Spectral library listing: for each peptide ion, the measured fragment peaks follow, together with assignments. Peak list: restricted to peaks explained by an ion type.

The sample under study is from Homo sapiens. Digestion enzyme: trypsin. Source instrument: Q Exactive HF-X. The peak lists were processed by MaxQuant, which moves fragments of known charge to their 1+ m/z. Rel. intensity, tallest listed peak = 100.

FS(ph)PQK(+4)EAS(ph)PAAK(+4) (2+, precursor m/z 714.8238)
204.16 8 y2-H2O
222.18 32 y2
314.15 9 b3-H3PO4
315.07 8 b2
390.27 100 y4
442.21 11 b4-H3PO4
459.29 11 y5-H3PO4
530.33 22 y6-H3PO4
548.80 10 y10-H2O++
557.80 54 y10++
574.33 10 b5-H3PO4
659.37 30 y7-H3PO4
703.37 11 b6-H3PO4
739.33 12 y7-H2O
757.36 13 y7
774.41 8 b7-H3PO4
791.49 24 y8-H3PO4
889.47 17 y8
919.54 11 y9-H3PO4
941.41 7 b8-H3PO4
1000.50 8 y9-NH3
1109.49 6 b10-H3PO4
1114.60 6 y10
1180.53 12 b11-H3PO4
How sure: very high

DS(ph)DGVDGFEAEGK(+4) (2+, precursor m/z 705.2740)
208.16 18 y2
277.12 3 int. FE
300.08 18 b3-H3PO4
319.19 7 y3-H2O
337.20 7 y3
357.10 30 b4-H3PO4
405.18 3 int. GFEA
408.24 14 y4
456.17 13 b5-H3PO4
537.29 11 y5
571.20 6 b6-H3PO4
684.36 6 y6
741.37 45 y7
856.40 100 y8
955.47 9 y9
1012.50 23 y10
How sure: very high

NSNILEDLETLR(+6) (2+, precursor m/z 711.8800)
202.08 46 b2
316.13 25 b3
395.27 8 y3
401.21 7 a4
429.21 11 b4
524.32 6 y4
637.40 14 y5
752.43 18 y6
881.47 57 y7
994.55 100 y8
1107.63 11 y9
1108.62 7 y9 M+1
1221.68 11 y10
How sure: very high